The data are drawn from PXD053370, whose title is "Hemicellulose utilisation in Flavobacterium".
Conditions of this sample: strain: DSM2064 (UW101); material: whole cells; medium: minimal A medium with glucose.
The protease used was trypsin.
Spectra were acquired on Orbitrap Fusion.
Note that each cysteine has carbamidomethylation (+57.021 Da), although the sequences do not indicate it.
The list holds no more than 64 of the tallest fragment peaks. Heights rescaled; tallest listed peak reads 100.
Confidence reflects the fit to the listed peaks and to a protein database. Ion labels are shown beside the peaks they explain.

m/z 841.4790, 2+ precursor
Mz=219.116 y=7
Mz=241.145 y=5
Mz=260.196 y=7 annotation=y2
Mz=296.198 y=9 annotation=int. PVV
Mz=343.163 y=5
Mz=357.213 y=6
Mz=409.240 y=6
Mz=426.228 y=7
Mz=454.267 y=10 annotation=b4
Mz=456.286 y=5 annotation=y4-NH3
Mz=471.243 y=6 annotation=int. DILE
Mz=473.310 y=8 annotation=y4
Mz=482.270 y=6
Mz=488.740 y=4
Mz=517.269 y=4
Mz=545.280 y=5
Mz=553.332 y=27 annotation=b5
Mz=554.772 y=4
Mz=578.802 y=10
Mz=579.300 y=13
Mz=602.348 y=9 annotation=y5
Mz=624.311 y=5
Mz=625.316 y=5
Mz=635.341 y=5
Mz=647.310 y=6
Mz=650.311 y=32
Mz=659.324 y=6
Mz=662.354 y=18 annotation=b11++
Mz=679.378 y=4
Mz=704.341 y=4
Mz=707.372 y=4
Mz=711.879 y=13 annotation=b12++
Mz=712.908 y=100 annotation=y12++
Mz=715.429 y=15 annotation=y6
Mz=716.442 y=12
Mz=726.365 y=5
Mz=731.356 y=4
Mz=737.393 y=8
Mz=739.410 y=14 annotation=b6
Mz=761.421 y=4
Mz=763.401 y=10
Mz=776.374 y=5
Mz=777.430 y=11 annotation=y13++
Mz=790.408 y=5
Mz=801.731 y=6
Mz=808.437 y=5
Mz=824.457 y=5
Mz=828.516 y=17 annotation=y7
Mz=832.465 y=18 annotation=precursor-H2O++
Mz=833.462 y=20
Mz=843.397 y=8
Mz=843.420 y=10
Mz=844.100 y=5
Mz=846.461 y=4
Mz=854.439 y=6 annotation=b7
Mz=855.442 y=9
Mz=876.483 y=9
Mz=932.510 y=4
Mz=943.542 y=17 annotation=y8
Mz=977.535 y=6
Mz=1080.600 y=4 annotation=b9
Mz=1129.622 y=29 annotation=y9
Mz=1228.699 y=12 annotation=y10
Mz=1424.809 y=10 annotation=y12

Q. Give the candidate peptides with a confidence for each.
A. KEPVVWDILENVIK (0.99)
Likely co-fragmented peptide: AFLFDITILPDQYK [z=2] - 650.311 y5; 707.372 b6; 763.401 y6; 876.483 y7